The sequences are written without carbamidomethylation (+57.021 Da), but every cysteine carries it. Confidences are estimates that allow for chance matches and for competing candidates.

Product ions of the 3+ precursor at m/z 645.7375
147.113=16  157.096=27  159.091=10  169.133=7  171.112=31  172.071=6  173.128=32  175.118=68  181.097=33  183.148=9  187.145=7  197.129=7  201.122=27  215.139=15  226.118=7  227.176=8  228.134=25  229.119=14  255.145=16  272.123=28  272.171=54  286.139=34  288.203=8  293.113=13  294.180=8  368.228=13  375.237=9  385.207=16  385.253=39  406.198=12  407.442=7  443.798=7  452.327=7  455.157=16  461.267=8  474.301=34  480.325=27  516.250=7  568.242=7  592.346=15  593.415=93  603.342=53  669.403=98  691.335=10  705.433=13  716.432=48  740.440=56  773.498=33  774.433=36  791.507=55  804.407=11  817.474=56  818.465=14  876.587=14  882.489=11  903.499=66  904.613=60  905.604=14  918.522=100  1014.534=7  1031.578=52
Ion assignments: 175.118: y1 +R; 288.203: y2 +L; 375.237: y3 +S; 474.301: y4 +V; 603.342: y5 +E; 716.432: y6 +L; 817.474: y7 +T; 918.522: y8 +T; 480.325: b4; 593.415: b5 +L; 791.507: b7 +PT; 904.613: b8 +L; 773.498: b7-H2O; 443.798: b8-H2O++
First choice: RLPILPTLLTTLEVSLR [confident]
Modified residues: none
Elemental formula: C89H159N23O24
Theoretical neutral mass: 1934.1928 Da
Error: -1.1 ppm
Cleavages seen: 12 of 16
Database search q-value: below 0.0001
Species: Homo sapiens

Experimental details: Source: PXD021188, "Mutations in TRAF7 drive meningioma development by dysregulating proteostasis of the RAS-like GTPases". Sample: Homo sapiens. Experimental condition: material: primary meningeal cells; extract: tryptic digest, total proteome. Enzyme used for proteolysis: trypsin. MS used: Q Exactive HF.